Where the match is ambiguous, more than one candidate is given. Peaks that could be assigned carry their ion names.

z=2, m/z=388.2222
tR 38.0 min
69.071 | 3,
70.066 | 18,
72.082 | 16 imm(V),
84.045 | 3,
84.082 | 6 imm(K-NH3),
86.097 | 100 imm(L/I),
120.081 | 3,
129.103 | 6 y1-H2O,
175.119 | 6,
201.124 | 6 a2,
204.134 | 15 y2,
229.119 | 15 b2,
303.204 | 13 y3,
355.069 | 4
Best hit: IDIMVGK
Match confidence: highly likely, 90%
Next best: none in contention
Theoretical neutral mass: 774.4310 Da
Mass error: -1.4 ppm
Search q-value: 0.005
Precursor neutral mass: 774.430 Da

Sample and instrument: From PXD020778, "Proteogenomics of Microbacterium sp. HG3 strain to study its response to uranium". Sample source (organism): Microbacterium sp. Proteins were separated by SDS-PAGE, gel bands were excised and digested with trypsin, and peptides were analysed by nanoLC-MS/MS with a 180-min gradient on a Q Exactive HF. Recorded for this sample: strain: HG3. Proteolysis: trypsin. Instrument | Q Exactive HF.